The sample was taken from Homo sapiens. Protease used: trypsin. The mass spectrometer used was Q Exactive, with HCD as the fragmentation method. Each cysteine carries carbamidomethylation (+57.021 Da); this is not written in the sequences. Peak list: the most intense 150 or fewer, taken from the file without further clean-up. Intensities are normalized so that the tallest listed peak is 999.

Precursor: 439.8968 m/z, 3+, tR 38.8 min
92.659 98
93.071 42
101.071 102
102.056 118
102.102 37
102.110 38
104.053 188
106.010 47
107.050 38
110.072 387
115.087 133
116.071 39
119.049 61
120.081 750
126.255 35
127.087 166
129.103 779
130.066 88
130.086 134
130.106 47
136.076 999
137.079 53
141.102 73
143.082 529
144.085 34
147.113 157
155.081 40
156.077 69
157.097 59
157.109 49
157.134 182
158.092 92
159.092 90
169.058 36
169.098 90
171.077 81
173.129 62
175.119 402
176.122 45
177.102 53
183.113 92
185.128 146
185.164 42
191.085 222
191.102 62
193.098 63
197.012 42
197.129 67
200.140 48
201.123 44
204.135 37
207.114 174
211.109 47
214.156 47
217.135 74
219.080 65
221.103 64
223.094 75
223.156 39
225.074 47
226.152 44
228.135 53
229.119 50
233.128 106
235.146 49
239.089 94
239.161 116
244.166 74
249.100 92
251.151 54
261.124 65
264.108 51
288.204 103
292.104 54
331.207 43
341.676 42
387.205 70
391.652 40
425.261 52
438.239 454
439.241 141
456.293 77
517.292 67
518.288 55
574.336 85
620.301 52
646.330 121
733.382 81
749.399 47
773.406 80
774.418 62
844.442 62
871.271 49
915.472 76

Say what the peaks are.
175.12 is y(1); 288.20 is y(2); 425.26 is y(3); 773.41 is y(6); 387.21 is y(6)^2+; 844.44 is y(7); 915.47 is y(8); 219.08 is b(2); 157.11 is y(1)-H2O; 158.09 is y(1)-NH3; 191.09 is a(2); 101.07 is imm(Q); 104.05 is imm(M); 110.07 is imm(H); 136.08 is imm(Y); 137.08 is imm(Y) M+1; 176.12 is y(1) M+1

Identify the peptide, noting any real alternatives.
SMIAAAGYQHIR
Chance of being right: 0.99
Alternatives: nothing close